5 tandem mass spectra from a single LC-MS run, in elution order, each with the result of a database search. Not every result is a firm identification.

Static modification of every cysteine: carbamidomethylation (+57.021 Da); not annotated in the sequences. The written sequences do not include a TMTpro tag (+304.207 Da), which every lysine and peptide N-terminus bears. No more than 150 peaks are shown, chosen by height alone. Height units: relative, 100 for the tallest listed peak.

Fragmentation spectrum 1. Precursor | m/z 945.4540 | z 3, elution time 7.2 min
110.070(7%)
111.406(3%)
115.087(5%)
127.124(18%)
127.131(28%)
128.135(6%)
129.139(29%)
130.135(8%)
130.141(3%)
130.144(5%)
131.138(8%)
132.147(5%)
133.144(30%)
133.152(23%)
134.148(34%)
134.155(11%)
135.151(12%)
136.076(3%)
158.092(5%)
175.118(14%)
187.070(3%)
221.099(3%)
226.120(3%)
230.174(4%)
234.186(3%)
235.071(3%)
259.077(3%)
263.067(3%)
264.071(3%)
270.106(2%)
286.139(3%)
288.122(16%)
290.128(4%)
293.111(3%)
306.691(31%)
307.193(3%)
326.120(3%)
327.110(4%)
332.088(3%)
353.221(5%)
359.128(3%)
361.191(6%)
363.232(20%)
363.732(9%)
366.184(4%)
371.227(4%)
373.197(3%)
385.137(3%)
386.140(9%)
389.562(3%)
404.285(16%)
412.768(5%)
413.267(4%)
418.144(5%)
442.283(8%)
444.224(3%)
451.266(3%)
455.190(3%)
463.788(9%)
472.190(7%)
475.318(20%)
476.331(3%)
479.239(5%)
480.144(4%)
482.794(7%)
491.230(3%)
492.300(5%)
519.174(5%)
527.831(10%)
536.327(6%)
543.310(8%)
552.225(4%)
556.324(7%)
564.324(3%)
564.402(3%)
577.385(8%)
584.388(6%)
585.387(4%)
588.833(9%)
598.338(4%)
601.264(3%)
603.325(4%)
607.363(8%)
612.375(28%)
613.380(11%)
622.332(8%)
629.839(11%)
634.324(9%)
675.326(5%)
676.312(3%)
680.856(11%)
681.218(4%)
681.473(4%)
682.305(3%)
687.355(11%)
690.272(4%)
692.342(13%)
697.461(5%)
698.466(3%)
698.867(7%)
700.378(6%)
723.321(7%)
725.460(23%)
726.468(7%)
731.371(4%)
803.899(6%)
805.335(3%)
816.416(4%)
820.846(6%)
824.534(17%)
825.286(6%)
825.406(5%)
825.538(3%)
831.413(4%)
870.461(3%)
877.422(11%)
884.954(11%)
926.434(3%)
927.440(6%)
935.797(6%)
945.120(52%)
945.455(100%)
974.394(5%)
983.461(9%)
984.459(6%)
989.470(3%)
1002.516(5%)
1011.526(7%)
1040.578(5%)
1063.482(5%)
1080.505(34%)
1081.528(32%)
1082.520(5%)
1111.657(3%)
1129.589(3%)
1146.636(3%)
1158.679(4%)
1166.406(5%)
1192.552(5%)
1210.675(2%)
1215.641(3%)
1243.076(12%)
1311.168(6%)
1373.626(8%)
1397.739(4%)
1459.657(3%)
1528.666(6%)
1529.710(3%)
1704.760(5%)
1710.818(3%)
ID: VAHIVTGEM(ox)DSYEPGAYTEGVMR selected as M+2 99%
Source protein: Catenin alpha-3 (CTNNA3, Q9UI47)
Residues: 547-569
Order not shown by the fragments: T6-E8, S11-E13, T18-M22
Peak identities:
- H immonium, 110.07
- tag reporter, 127.12
- tag reporter, 127.13
- tag reporter, 128.14
- tag reporter, 129.14
- tag reporter, 130.14
- tag reporter, 130.14
- tag reporter, 130.14
- tag reporter, 131.14
- tag reporter, 132.15
- tag reporter, 133.14
- tag reporter, 133.15
- tag reporter, 134.15
- tag reporter, 134.16
- tag reporter, 135.15
- Y immonium, 136.08
- y1-NH3+, 158.09
- y1+, 175.12
- int. GE, 187.07
- int. PGA, 226.12
- int. M(ox)D, 263.07
- int. EGV, 286.14
- int. YE, 293.11
- b3++, 306.69
- b3++ isotope, 307.19
- b4++, 363.23
- b4++ isotope, 363.73
- int. IVTG, 371.23
- b1+, 404.29
- b5++, 412.77
- b5++ isotope, 413.27
- int. HIVT, 451.27
- b2+, 475.32
- b7-H2O++, 482.79
- b8++, 556.32
- a3+, 584.39
- a3+ isotope, 585.39
- b3+, 612.38
- b3+ isotope, 613.38
- b9++, 629.84
- b10++, 687.36
- y6+, 692.34
- a4+, 697.46
- a4+ isotope, 698.47
- b4+, 725.46
- b4+ isotope, 726.47
- b5+, 824.53
- b5+ isotope, 825.54
- y8+, 926.43
- y8+ isotope, 927.44
- y9+, 983.46
- y9+ isotope, 984.46
- b16++, 989.47
- y10-NH3+, 1063.48
- y10+, 1080.51
- b8+, 1111.66
- y11-NH3+, 1192.55
- y13+, 1459.66

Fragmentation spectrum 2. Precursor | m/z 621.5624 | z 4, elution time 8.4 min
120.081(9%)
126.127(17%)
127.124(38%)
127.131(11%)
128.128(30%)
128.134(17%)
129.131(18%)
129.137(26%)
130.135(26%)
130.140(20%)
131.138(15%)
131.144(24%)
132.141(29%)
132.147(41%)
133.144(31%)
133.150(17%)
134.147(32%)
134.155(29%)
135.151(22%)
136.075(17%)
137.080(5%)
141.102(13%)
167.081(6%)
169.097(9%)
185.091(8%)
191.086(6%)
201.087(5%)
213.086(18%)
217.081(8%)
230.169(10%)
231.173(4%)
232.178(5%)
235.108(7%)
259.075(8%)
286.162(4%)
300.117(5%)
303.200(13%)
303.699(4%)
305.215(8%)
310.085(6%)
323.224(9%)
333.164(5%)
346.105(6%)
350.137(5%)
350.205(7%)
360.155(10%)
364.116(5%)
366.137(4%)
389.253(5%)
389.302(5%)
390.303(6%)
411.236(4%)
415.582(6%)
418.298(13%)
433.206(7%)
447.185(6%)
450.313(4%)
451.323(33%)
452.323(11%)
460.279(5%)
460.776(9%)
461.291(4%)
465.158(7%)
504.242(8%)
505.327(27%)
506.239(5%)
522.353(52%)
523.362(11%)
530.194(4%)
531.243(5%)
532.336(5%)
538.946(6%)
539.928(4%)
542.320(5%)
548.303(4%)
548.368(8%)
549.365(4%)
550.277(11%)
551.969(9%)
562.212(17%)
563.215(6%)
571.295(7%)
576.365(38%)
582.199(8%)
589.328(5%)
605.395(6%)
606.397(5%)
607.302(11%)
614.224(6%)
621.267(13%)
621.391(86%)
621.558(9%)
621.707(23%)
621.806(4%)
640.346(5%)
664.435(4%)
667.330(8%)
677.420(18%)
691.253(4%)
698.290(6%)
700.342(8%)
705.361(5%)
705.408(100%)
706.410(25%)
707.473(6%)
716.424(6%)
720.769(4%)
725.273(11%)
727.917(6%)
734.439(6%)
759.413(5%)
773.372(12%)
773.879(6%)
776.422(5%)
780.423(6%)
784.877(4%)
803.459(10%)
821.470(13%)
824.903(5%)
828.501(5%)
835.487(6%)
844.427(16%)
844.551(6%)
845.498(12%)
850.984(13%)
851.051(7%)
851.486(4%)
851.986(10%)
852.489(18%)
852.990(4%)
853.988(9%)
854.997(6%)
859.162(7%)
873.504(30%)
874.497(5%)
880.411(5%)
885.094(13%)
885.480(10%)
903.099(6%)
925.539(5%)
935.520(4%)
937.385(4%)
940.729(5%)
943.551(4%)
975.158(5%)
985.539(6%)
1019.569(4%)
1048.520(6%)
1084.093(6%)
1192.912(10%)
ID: LSAEPAPDFSDYSEM(ox)AK selected as M+1 95%
Source protein: Reticulon-4 (RTN4, Q9NQC3)
Residues: 707-723
Order not shown by the fragments: P5-A6, P7-D11, S13-M15
Peak identities:
- F immonium, 120.08
- tag reporter, 126.13
- tag reporter, 127.12
- tag reporter, 127.13
- tag reporter, 128.13
- tag reporter, 128.13
- tag reporter, 129.13
- tag reporter, 129.14
- tag reporter, 130.14
- tag reporter, 130.14
- tag reporter, 131.14
- tag reporter, 131.14
- tag reporter, 132.14
- tag reporter, 132.15
- tag reporter, 133.14
- tag reporter, 133.15
- tag reporter, 134.15
- tag reporter, 134.16
- tag reporter, 135.15
- Y immonium, 136.08
- cleaved tag, 305.22
- int. SEM(ox)-H2O, 346.11
- int. PDF, 360.16
- int. SEM(ox), 364.12
- a1+, 390.30
- b1+, 418.30
- int. PDFS, 447.19
- y1+, 451.32
- y1+ isotope, 452.32
- int. DFSD, 465.16
- b2+, 505.33
- y2+, 522.35
- a3+, 548.37
- int. PDFSD, 562.21
- int. PDFSD isotope, 563.22
- b3+, 576.37
- y3-CH4SO+, 605.40
- y3-CH4SO+ isotope, 606.40
- b4+, 705.41
- b4+ isotope, 706.41
- int. PDFSDY, 725.27
- y4-CH4SO+, 734.44
- y4-H2O+, 780.42
- y5-CH4SO+, 821.47
- a6+, 845.50
- b6+, 873.50
- y13-H2O++, 880.41
- y5+, 885.48
- y6+, 1048.52

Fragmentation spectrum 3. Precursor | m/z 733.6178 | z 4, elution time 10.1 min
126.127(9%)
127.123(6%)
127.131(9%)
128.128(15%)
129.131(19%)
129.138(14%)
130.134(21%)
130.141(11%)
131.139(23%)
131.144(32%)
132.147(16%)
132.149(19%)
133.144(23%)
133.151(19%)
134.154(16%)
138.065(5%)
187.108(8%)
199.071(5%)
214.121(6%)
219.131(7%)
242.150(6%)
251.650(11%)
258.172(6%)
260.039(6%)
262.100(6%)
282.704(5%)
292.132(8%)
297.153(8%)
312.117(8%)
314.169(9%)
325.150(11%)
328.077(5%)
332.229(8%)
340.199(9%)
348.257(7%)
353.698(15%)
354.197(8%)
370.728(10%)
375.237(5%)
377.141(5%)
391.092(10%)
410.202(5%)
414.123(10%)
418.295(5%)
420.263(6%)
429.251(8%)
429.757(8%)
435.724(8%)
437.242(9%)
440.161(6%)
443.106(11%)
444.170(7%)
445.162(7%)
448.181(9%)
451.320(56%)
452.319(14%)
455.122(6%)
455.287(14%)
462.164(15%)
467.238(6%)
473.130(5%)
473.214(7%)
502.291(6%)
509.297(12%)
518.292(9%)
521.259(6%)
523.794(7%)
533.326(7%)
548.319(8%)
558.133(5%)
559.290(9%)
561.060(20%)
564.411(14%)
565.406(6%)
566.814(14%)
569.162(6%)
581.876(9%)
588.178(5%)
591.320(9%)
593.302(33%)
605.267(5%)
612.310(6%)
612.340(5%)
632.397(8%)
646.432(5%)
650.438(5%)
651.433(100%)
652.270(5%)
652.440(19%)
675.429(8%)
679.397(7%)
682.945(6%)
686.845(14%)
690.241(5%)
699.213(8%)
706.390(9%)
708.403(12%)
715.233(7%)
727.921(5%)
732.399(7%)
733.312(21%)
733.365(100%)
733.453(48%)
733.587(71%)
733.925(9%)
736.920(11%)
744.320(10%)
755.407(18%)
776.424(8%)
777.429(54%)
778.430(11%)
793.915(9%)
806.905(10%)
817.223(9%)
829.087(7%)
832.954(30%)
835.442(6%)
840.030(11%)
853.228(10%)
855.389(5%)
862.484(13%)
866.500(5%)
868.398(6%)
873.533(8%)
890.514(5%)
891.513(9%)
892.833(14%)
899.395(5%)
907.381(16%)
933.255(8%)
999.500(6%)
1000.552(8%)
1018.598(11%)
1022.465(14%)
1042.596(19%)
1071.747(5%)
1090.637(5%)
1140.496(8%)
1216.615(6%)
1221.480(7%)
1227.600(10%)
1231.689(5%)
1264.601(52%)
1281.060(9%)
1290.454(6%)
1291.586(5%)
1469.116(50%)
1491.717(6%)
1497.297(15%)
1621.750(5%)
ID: CQLALQNVCDDVDNDDVSLK selected as M+2 90%
Source protein: Alpha-ketoglutarate-dependent dioxygenase FTO (FTO, Q9C0B1)
Residues: 338-357
Order not shown by the fragments: C1-Q2, Q6-V8, C9-D11, V12-V17
Peak identities:
- tag reporter, 126.13
- tag reporter, 127.12
- tag reporter, 127.13
- tag reporter, 128.13
- tag reporter, 129.13
- tag reporter, 129.14
- tag reporter, 130.13
- tag reporter, 130.14
- tag reporter, 131.14
- tag reporter, 131.14
- tag reporter, 132.15
- tag reporter, 132.15
- tag reporter, 133.14
- tag reporter, 133.15
- tag reporter, 134.15
- y2++, 282.70
- int. CDD, 391.09
- a1+, 437.24
- y1+, 451.32
- y1+ isotope, 452.32
- y2+, 564.41
- b2+, 593.30
- y3+, 651.43
- y3+ isotope, 652.44
- b3+, 706.39
- b4+, 777.43
- b4+ isotope, 778.43
- b5+, 890.51
- b5+ isotope, 891.51
- b6-H2O+, 1000.55
- b8+, 1231.69
- b11+, 1621.75

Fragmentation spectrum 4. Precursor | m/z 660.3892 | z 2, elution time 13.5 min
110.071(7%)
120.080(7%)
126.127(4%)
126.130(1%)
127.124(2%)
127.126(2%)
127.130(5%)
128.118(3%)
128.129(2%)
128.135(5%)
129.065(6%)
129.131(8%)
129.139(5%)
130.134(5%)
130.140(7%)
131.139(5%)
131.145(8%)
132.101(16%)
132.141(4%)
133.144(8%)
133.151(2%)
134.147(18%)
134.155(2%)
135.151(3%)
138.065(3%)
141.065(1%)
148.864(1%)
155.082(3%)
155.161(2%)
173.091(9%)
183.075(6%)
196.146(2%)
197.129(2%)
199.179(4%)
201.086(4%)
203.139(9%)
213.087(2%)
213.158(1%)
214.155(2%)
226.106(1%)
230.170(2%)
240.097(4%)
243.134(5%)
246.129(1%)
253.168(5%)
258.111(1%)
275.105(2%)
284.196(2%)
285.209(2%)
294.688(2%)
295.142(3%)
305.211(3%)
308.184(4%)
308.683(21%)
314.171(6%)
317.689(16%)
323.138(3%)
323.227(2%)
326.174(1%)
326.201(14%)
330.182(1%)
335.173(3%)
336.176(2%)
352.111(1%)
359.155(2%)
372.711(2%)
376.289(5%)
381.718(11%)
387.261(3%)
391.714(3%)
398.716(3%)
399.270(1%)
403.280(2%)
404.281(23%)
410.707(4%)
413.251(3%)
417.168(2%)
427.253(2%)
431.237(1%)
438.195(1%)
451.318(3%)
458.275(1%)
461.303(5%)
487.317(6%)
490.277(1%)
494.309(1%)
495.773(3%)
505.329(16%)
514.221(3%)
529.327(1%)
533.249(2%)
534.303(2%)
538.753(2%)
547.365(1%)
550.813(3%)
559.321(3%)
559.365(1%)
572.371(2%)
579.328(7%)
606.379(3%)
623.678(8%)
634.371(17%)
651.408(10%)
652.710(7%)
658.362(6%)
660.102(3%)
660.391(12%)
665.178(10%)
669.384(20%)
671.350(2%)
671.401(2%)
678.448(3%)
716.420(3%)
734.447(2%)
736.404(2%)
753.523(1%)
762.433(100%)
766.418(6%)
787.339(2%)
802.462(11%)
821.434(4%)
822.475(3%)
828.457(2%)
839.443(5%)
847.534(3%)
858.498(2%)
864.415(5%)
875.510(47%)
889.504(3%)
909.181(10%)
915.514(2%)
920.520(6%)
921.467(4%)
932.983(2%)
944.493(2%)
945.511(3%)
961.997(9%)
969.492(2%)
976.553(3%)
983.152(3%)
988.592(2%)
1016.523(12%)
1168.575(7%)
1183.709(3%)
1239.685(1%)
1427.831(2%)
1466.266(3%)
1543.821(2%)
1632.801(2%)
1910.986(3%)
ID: VTEQLIEAI 99%
Order not shown by the fragments: A8-I9
Peak identities:
- tag reporter, 126.13
- tag reporter, 126.13
- tag reporter, 127.12
- tag reporter, 127.13
- tag reporter, 127.13
- tag reporter, 128.13
- tag reporter, 128.14
- tag reporter, 129.13
- tag reporter, 129.14
- tag reporter, 130.13
- tag reporter, 130.14
- tag reporter, 131.14
- tag reporter, 131.15
- tag reporter, 132.14
- tag reporter, 133.14
- tag reporter, 133.15
- tag reporter, 134.15
- tag reporter, 134.16
- tag reporter, 135.15
- y2+, 203.14
- cleaved tag, 305.21
- y3-H2O+, 314.17
- int. TEQ, 359.16
- a1+, 376.29
- b1+, 404.28
- y4-H2O+, 427.25
- b2-H2O+, 487.32
- b2+, 505.33
- a3+, 606.38
- b3+, 634.37
- precursor++, 660.39
- y6-NH3+, 669.38
- b4+, 762.43
- b5-NH3+, 858.50
- b5+, 875.51
- b6+, 988.59

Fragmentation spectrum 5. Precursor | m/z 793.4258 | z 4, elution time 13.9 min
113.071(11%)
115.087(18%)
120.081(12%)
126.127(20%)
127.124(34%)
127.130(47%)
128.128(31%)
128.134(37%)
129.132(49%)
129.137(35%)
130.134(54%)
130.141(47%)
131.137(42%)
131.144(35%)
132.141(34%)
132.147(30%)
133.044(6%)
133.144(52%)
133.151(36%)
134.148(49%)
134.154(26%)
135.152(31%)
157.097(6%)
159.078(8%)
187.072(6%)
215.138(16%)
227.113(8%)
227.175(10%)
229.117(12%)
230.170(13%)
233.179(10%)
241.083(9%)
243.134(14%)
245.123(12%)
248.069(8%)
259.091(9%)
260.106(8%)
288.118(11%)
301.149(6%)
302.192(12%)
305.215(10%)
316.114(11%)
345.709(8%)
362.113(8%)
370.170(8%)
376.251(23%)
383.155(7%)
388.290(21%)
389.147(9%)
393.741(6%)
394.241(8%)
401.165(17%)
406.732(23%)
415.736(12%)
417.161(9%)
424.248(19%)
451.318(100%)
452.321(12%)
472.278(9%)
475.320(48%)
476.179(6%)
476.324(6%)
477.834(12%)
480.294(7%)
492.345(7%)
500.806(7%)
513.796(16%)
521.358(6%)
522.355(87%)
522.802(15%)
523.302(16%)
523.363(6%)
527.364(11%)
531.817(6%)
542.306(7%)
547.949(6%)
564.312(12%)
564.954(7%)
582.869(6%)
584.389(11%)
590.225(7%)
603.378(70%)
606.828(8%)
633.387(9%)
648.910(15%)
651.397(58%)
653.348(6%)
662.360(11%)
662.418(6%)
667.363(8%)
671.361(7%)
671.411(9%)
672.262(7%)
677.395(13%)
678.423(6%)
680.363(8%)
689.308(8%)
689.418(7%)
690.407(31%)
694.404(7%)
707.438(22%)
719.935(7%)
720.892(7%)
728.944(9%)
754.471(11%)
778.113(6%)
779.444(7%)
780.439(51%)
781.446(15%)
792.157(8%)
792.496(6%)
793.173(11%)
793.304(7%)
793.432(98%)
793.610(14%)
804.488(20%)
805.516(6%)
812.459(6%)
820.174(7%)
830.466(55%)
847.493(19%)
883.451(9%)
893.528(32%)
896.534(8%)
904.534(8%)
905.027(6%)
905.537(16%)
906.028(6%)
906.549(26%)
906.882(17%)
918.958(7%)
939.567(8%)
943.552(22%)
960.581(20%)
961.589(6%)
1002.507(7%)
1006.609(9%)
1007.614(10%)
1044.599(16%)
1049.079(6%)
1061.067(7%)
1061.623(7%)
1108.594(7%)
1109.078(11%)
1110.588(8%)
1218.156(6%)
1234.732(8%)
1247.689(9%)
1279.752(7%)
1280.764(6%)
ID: AVQ(deam)SRLTGEEVNSCVEVLLEEAK selected as M+1 80% or AVQSRLTGEEVN(deam)SCVEVLLEEAK selected as M+1 10%
Source protein: Cysteine--tRNA ligase, cytoplasmic (CARS1, P49589)
Residues: 169-191
Peak identities under the best match:
- tag reporter, 126.13
- tag reporter, 127.12
- tag reporter, 127.13
- tag reporter, 128.13
- tag reporter, 128.13
- tag reporter, 129.13
- tag reporter, 129.14
- tag reporter, 130.13
- tag reporter, 130.14
- tag reporter, 131.14
- tag reporter, 131.14
- tag reporter, 132.14
- tag reporter, 132.15
- C(cam) immonium, 133.04
- tag reporter, 133.14
- tag reporter, 133.15
- tag reporter, 134.15
- tag reporter, 134.15
- tag reporter, 135.15
- int. TG, 159.08
- int. GE, 187.07
- int. LT, 215.14
- int. LL, 227.18
- int. VQ(deam), 229.12
- int. EE-H2O, 241.08
- int. LE, 243.13
- int. SC, 248.07
- int. EE, 259.09
- int. CV, 260.11
- int. TGE, 288.12
- int. VNS, 301.15
- cleaved tag, 305.22
- int. GEE, 316.11
- int. NSC, 362.11
- b1+, 376.25
- int. CVE, 389.15
- b5-NH3++, 415.74
- int. TGEE, 417.16
- b5++, 424.25
- y1+, 451.32
- y1+ isotope, 452.32
- b6-NH3++, 472.28
- b2+, 475.32
- int. SCVE, 476.18
- b2+ isotope, 476.32
- y2+, 522.36
- b7-NH3++, 522.80
- b7-NH3++ isotope, 523.30
- y3-H2O+, 633.39
- y3+, 651.40
- b10-NH3++, 680.36
- y4+, 780.44
- y4+ isotope, 781.45
- precursor++++, 793.17
- b5-NH3+, 830.47
- b5+, 847.49
- y5+, 893.53
- b14++, 918.96
- b6-NH3+, 943.55
- b6+, 960.58
- b6+ isotope, 961.59
- y6+, 1006.61
- y6+ isotope, 1007.61
- b7-NH3+, 1044.60
- b7+, 1061.62
- y8+, 1234.73
- b9+, 1247.69

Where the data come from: The sample is from Homo sapiens. Experimental condition: run type: fraction series; material: spinal cord tissue; extract: high-pH reversed-phase peptide fraction; fraction: 60. Protease used: trypsin. Mass spectrometer: Orbitrap Astral. Fragmentation method: HCD.